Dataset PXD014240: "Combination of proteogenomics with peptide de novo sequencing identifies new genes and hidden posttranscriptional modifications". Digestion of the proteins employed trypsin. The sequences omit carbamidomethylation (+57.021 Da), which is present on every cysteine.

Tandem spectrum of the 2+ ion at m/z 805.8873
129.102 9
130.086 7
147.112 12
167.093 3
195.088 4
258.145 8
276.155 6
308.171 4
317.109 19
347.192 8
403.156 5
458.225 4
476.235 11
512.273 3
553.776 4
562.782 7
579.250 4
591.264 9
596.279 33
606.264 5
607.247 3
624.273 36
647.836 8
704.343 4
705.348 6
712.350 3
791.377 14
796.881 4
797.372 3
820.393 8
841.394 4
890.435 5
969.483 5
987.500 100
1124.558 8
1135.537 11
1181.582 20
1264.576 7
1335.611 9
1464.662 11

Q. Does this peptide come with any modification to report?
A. No, none.

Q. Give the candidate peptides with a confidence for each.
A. SNDLGHPVSIDEAEK
Probability correct: 99%

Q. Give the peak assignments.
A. 129.102 (y1-H2O), 130.086 (y1-NH3), 147.112 (y1), 167.093 (internal-GH-CO), 195.088 (internal-GH), 258.145 (y2-H2O), 276.155 (y2), 308.171 (internal-LGH), 317.109 (b3), 347.192 (y3), 458.225 (y4-H2O), 476.235 (y4), 512.273 (internal-PVSID), 553.776 (y10-H2O^2), 562.782 (y10^2), 591.264 (y5), 596.279 (a6), 606.264 (b6-H2O), 607.247 (b6-NH3), 624.273 (b6), 647.836 (y12^2), 704.343 (y6), 705.348 (y13^2), 791.377 (y7), 796.881 (prec-H2O^2), 797.372 (prec-NH3^2), 820.393 (b8), 969.483 (y9-H2O), 987.500 (y9), 1124.558 (y10), 1135.537 (b11), 1181.582 (y11), 1264.576 (b12), 1335.611 (b13), 1464.662 (b14)